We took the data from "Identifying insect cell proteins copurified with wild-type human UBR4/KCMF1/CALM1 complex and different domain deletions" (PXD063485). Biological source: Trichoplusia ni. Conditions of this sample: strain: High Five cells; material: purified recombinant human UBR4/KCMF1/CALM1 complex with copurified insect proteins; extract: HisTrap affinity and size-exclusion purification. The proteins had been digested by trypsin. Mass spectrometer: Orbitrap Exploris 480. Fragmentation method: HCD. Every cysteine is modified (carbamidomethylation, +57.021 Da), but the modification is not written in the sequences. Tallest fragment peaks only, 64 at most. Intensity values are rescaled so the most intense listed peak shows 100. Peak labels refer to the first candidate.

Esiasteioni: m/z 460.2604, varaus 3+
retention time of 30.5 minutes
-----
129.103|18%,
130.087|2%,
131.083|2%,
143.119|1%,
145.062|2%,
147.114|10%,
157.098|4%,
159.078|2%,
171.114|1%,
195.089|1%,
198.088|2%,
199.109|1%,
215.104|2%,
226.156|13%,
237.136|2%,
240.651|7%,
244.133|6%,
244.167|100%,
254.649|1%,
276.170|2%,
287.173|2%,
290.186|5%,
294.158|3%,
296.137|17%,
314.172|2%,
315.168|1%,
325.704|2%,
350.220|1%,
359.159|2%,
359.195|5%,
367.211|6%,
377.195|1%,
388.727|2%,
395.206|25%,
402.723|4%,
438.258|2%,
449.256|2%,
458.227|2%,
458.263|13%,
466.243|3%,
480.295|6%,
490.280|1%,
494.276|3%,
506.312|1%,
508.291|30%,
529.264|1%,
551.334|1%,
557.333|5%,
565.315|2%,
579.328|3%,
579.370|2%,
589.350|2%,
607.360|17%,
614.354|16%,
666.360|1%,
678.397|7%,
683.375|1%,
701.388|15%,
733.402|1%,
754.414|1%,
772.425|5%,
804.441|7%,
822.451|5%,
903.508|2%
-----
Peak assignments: 147.11 is y1 +K; 244.17 is y2 +P; 359.20 is y3 +D; 458.26 is y4 +V; 557.33 is y5 +V; 614.35 is y6 +G; 701.39 is y7 +S; 772.43 is y8 +A; 159.08 is b2 +TG; 296.14 is b3 +H; 395.21 is b4 +V; 508.29 is b5 +I; 254.65 is b5++; 607.36 is b6 +V; 678.40 is b7 +A; 822.45 is b9 +SG; 129.10 is y1-H2O; 130.09 is y1-NH3; 226.16 is y2-H2O; 683.38 is y7-H2O; 754.41 is y8-H2O; 377.20 is b4-H2O; 490.28 is b5-H2O; 589.35 is b6-H2O; 804.44 is b9-H2O; 402.72 is b9-H2O++; 903.51 is b10-H2O; 131.08 is a2; 367.21 is a4; 480.30 is a5; 143.12 is int(VA-CO); 145.06 is int(SG); 157.10 is int(GV); 171.11 is int(VA); 195.09 is int(GH); 215.10 is int(VD); 237.14 is int(HV); 244.13 is int(SGV); 294.16 is int(GHV); 314.17 is int(VVD); 315.17 is int(VASG); 350.22 is int(HVI)
ID: TGHVIVASGVVDPK (99%)
Theoretical neutral mass: 1377.7616 Da; Explained intensity: 88%; Cleavages seen: 12 of 13; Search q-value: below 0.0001; From protein: Protein 4.1 homolog isoform X1 (LOC113494423, A0A7E5VJS5); Stretches of unproven order: T1-G2